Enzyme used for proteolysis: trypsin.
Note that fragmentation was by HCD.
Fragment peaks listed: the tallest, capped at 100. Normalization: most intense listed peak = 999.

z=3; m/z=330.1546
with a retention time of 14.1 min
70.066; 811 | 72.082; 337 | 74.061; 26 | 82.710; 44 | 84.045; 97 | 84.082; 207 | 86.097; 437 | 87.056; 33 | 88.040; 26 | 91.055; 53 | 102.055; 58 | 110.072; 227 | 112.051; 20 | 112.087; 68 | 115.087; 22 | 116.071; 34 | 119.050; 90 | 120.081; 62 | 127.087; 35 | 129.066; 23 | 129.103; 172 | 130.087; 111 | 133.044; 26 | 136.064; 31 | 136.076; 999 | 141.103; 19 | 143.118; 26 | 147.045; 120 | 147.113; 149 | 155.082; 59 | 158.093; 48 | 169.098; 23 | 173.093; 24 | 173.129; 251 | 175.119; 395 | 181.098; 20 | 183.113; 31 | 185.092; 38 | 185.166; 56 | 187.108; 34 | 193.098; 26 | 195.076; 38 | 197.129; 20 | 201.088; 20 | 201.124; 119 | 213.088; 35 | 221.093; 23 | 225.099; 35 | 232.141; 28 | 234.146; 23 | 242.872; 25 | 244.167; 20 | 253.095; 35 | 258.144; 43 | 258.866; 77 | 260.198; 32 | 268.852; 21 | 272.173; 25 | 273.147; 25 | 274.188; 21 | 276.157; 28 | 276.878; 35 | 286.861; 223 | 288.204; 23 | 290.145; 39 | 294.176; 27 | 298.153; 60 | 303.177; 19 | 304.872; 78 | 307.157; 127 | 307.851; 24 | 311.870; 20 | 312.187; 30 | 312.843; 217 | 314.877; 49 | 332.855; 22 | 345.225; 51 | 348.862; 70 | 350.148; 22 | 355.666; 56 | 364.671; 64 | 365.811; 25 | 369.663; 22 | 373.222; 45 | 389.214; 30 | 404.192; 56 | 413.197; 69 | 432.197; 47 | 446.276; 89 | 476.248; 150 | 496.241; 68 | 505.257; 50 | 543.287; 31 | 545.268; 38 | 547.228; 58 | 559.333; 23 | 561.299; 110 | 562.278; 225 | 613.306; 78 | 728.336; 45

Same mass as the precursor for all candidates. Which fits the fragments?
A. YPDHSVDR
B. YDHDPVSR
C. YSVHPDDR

A. The matched b and y ions number 9 for A, 2 for B and 3 for C.

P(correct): 0.99
Matched peaks: 70.066 (imm P) | 72.082 (imm V) | 88.040 (imm D) | 110.072 (imm H) | 112.087 (imm R-NH3) | 136.076 (imm Y) | 158.093 (y1-NH3) | 169.098 (int(SV-H2O)) | 175.119 (y1) | 185.092 (int(PD-CO)) | 187.108 (int(SV)) | 213.088 (int(PD)) | 225.099 (int(HS)) | 253.095 (int(DH)) | 290.145 (y2) | 298.153 (y5-H2O++) | 307.157 (y5++) | 350.148 (int(PDH)) | 355.666 (y6-H2O++) | 364.671 (y6++) | 389.214 (y3) | 404.192 (y7-H2O++) | 413.197 (y7++) | 476.248 (y4) | 613.306 (y5) | 728.336 (y6)